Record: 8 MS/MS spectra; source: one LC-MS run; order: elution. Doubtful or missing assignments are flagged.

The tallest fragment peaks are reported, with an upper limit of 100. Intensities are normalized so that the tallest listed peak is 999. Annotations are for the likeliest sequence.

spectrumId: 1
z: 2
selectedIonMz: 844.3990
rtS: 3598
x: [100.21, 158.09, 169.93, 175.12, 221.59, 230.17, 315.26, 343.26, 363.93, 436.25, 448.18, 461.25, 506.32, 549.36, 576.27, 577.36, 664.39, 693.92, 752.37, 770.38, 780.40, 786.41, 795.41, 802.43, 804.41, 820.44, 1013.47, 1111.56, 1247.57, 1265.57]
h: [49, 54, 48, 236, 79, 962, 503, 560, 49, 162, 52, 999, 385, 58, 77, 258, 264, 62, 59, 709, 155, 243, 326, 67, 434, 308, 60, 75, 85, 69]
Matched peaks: y1 +R at 175.12, y4 +TGQ at 461.25, y5 +D at 576.27, y7 +PP at 770.38, b1 +(tmt)-I at 343.26, b2 +Y at 506.32, b3 +A at 577.36, b4 +S at 664.39, y1-NH3 at 158.09, y7-H2O at 752.37, y10-H3PO4 at 1013.47, y12-H3PO4 at 1247.57, b6-H3PO4 at 820.44, a1 at 315.26, a3 at 549.36, p-H3PO4²⁺ at 795.41, whole tag at 230.17
Peptide call: (tmt)-IYASSS(ph)PPDTGQR
Confidence: strong, 90%
Next best: (tmt)-IYASS(ph)SPPDTGQR [very weak, 10%]

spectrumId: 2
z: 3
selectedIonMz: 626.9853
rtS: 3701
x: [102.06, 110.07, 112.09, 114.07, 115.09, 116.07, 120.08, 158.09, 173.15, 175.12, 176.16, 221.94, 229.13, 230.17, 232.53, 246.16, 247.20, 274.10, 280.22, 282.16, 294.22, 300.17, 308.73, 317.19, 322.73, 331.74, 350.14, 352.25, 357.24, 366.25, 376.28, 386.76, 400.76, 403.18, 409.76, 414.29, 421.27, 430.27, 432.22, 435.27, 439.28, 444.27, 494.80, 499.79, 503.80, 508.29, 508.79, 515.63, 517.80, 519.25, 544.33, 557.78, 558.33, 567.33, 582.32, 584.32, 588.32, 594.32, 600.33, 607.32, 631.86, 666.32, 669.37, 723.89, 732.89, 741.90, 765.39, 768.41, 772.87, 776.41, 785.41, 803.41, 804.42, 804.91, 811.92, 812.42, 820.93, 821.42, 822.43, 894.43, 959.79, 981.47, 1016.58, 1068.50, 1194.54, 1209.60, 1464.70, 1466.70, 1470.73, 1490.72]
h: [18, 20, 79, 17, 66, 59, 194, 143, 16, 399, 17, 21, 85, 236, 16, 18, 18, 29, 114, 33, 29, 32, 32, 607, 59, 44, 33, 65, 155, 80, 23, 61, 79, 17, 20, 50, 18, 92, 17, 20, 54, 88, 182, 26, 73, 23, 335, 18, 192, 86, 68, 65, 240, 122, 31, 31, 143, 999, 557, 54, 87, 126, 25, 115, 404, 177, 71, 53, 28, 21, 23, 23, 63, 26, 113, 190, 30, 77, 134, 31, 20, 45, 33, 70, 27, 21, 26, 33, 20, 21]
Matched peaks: y1 +R at 175.12, y2 +A at 246.16, y3 +A at 317.19, y4 +D at 432.22, y5 +S at 519.25, y6 +F at 666.32, y7 +V at 765.39, y8 +E at 894.43, y9 +S at 981.47, y10 +S at 1068.50, b1²⁺ +(tmt)-K(tmt) at 294.22, b2²⁺ +G at 322.73, b6²⁺ at 557.78, b7²⁺ +V at 607.32, y1-NH3 at 158.09, y2-NH3 at 229.13, y3-NH3 at 300.17, y12-H3PO4 at 1194.54, b3-H3PO4²⁺ at 357.24, b4-H3PO4²⁺ at 400.76, b5-H3PO4²⁺ at 444.27, b6-H3PO4 at 1016.58, b6-H3PO4²⁺ at 508.79, b7-H3PO4²⁺ at 558.33, b8-H3PO4²⁺ at 631.86, b10-H3PO4²⁺ at 732.89, b10-H2O²⁺ at 772.87, b11-H3PO4²⁺ at 768.41, p-H3PO4³⁺ at 594.32, internal SDA at 274.10, internal FSD at 350.14, internal SSEV at 403.18, imm. E at 102.06, imm. R-NH3 at 112.09, imm. F at 120.08, whole tag at 230.17
Peptide call: (tmt)-K(tmt)GS(ph)SSEVFSDAAR
Confidence: strong, 90%
Next best: (tmt)-K(tmt)GSS(ph)SEVFSDAAR [very weak, 5%]

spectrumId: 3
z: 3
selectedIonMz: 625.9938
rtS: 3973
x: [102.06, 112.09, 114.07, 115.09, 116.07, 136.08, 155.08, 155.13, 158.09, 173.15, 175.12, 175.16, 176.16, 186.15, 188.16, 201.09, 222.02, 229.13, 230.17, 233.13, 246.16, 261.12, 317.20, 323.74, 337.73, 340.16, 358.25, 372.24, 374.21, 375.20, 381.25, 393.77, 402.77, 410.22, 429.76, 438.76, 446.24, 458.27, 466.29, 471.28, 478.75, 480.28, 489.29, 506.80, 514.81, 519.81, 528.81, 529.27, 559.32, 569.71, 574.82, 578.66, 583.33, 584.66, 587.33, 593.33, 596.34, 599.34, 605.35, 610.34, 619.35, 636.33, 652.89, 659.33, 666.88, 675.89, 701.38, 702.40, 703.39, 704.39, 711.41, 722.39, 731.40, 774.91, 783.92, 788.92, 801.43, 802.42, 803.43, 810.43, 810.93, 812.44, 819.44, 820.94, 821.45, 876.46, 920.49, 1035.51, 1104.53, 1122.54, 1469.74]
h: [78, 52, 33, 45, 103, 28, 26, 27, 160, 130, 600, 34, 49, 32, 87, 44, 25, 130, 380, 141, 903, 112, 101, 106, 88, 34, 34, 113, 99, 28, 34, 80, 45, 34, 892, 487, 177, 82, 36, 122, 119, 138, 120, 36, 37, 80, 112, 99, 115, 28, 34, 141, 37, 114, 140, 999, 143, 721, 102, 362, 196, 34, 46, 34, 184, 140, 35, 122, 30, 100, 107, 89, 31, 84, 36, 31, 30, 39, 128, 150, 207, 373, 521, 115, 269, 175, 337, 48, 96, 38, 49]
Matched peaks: y1 +R at 175.12, y2 +A at 246.16, y3 +E at 375.20, y4 +A at 446.24, y5 +L at 559.32, y6 +Y at 722.39, y7 +P at 819.44, y7²⁺ at 410.22, y8 +T at 920.49, y9 +D at 1035.51, b1 +(tmt)-S at 317.20, b2²⁺ +K(tmt) at 337.73, b4²⁺ +S(ph)D at 478.75, b5²⁺ +T at 529.27, b7²⁺ +PY at 659.33, y1-NH3 at 158.09, y2-NH3 at 229.13, y7-H2O at 801.43, y10-H3PO4 at 1104.53, y11-H3PO4²⁺ at 731.40, b3-H3PO4²⁺ at 372.24, b4-H3PO4²⁺ at 429.76, b5-H3PO4²⁺ at 480.28, b6-H3PO4²⁺ at 528.81, b7-H3PO4²⁺ at 610.34, b8-H3PO4²⁺ at 666.88, b9-H3PO4²⁺ at 702.40, p-H3PO4³⁺ at 593.33, internal AE at 201.09, internal PY-CO at 233.13, internal PY at 261.12, internal PYL at 374.21, imm. E at 102.06, imm. R-NH3 at 112.09, imm. Y at 136.08, whole tag at 230.17
Peptide call: (tmt)-SK(tmt)S(ph)DTPYLAEAR
Confidence: very strong, 98%
Next best: none close

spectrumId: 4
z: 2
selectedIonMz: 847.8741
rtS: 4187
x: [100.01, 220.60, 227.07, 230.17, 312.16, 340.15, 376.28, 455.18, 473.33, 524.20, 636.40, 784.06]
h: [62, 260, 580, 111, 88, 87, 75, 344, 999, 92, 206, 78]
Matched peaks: y1 +K(tmt) at 376.28, y2 +P at 473.33, y3 +Y at 636.40, b2-H3PO4 at 227.07, b3-H3PO4 at 340.15, b4-H3PO4 at 455.18, whole tag at 230.17
Peptide call: (ac)-S(ph)DLDSSSSSAYPK(tmt)
Confidence: strong, 95%
Next best: none close

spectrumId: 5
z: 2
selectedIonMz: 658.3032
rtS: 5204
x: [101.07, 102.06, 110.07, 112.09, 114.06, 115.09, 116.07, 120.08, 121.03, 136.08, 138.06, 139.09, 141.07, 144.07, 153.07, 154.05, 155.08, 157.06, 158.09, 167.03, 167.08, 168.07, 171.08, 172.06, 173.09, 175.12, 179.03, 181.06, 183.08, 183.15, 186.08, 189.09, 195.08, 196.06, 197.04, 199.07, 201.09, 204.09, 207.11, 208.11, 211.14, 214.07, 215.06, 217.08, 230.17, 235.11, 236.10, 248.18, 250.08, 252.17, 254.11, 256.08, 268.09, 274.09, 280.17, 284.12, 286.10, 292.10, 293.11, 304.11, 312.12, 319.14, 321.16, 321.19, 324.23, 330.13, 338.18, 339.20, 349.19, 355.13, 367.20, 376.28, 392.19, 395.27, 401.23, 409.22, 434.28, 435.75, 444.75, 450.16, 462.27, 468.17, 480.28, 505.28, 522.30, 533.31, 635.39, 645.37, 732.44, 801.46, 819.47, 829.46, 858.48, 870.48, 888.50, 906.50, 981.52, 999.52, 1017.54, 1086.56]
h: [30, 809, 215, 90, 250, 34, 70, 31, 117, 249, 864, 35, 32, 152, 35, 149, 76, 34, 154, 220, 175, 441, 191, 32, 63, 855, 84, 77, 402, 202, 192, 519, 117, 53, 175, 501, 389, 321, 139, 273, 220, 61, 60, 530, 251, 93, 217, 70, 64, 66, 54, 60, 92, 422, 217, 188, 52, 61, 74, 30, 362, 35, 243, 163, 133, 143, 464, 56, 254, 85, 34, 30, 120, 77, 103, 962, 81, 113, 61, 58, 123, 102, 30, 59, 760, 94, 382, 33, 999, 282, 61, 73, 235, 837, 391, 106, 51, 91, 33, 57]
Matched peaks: y1 +R at 175.12, y2 +Y at 338.18, y3 +A at 409.22, y4 +L at 522.30, y5 +L at 635.39, y6 +P at 732.44, b1 +(ac)-A at 114.06, b2 +S at 201.09, b3 +E at 330.13, y1-NH3 at 158.09, y2-NH3 at 321.16, y3-NH3 at 392.19, y4-NH3 at 505.28, y7-H3PO4 at 801.46, y7-H3PO4²⁺ at 401.23, y8-H3PO4 at 888.50, y8-H3PO4²⁺ at 444.75, y9-H3PO4 at 1017.54, b2-H2O at 183.08, b3-H2O at 312.12, a2 at 173.09, internal SES-H2O at 286.10, internal SES at 304.11, internal PLL at 324.23, internal PLLA at 395.27, imm. E at 102.06, imm. R-NH3 at 112.09, imm. Y at 136.08
Peptide call: (ac)-ASESS(ph)PLLAYR
Confidence: strong, 95%
Next best: none close

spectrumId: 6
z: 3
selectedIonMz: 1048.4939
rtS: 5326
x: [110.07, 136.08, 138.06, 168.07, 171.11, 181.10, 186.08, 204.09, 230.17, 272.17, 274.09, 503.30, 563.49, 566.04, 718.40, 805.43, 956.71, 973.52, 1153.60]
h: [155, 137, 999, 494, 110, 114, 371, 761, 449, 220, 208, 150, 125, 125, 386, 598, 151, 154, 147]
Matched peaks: y2 +PR at 272.17, b3 +(tmt)-SSV at 503.30, b5 +SQ at 718.40, b6 +S at 805.43, b8 +PA at 973.52, b10-H2O at 1153.60, imm. H at 110.07, imm. Y at 136.08, whole tag at 230.17
Peptide call: (tmt)-SSVSQSPAPTYPSDSHY(ph)TSLEQNVPR
Confidence: very weak, 15%
Next best: (tmt)-SSVSQSPAPTYPSDSHYTS(ph)LEQNVPR [very weak, 15%]; (tmt)-SSVSQSPAPTYPSDSHYT(ph)SLEQNVPR [very weak, 10%]; (tmt)-SSVSQSPAPTYPSDS(ph)HYTSLEQNVPR [very weak, 5%]

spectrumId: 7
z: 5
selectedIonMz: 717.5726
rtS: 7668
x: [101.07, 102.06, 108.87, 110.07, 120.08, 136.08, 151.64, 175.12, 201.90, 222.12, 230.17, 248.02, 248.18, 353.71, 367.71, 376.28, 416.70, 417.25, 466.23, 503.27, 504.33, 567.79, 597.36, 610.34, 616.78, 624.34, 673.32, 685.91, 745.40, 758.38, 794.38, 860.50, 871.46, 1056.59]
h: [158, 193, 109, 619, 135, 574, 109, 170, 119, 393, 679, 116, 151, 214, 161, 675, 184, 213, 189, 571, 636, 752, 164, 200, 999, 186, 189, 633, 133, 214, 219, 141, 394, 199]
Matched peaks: y1 +K(tmt) at 376.28, y2 +Q at 504.33, y5 +DQL at 860.50, b5²⁺ at 416.70, b6²⁺ +V at 466.23, b9²⁺ +GDE at 616.78, b10²⁺ +I at 673.32, b12²⁺ +LE at 794.38, b4-H3PO4 at 597.36, b5-H3PO4²⁺ at 367.71, b6-H3PO4²⁺ at 417.25, b8-H3PO4²⁺ at 503.27, b9-H3PO4²⁺ at 567.79, b10-H3PO4²⁺ at 624.34, b12-H3PO4²⁺ at 745.40, imm. Q at 101.07, imm. E at 102.06, imm. H at 110.07, whole tag at 230.17
Peptide call: (tmt)-QGS(ph)LHVGDEILEINGTNVTNHSVDQLQK(tmt)
Confidence: strong, 90%
Next best: none close

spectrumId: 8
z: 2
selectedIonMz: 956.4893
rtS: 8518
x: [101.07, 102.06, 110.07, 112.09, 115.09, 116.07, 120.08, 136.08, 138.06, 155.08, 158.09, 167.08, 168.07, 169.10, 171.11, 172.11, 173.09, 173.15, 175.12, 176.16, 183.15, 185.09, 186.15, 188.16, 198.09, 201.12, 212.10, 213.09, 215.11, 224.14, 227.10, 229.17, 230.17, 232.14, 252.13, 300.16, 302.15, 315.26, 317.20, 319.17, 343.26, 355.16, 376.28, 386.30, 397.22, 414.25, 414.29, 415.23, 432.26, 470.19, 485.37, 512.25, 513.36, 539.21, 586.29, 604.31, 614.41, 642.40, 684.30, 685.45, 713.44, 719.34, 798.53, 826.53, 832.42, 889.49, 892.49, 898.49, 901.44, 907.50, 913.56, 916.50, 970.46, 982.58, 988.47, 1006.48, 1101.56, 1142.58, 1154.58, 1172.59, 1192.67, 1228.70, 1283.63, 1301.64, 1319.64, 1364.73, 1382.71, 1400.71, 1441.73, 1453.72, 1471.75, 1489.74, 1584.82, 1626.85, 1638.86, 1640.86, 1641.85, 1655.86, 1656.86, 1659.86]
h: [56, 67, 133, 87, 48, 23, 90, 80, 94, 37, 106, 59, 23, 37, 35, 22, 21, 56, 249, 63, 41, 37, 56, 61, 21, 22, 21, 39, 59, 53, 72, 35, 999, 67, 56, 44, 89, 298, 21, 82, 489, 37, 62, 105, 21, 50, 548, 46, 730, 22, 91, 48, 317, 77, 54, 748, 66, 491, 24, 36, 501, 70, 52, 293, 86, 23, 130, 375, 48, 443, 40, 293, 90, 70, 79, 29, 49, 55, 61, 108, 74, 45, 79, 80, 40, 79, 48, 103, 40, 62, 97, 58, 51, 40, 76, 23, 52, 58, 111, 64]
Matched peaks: y1 +R at 175.12, y2 +G at 232.14, y3 +S at 319.17, y4 +L at 432.26, y6 +GD at 604.31, y7 +D at 719.34, y8 +L at 832.42, b1 +(tmt)-L at 343.26, b2 +A at 414.29, b3 +V at 513.36, b4 +E at 642.40, b5 +A at 713.44, b6 +L at 826.53, b7 +S at 913.56, y1-NH3 at 158.09, y2-NH3 at 215.11, y3-NH3 at 302.15, y4-H2O at 414.25, y4-NH3 at 415.23, y6-H2O at 586.29, y9-H3PO4 at 901.44, y10-H3PO4 at 988.47, y11-H3PO4 at 1101.56, y12-H3PO4 at 1172.59, y13-H3PO4 at 1301.64, y14-H3PO4 at 1400.71, y15-H3PO4 at 1471.75, b8-H3PO4 at 982.58, a1 at 315.26, a2 at 386.30, a3 at 485.37, a4 at 614.41, a5 at 685.45, a6 at 798.53, p-H3PO4²⁺ at 907.50, internal AV at 171.11, internal LS at 201.12, internal AVE at 300.16, imm. E at 102.06, imm. R-NH3 at 112.09, whole tag at 230.17
Peptide call: (tmt)-LAVEALSS(ph)LDGDLSGR
Confidence: very strong, 98%
Next best: none close

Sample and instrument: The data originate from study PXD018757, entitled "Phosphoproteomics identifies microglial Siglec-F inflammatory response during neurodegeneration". The origin of the sample is Mus musculus. Sample details: method: TMT labelled, phosphopeptide enrichment, LC-MS/MS. Proteins were proteolysed with trypsin. Fragmentation was carried out by HCD.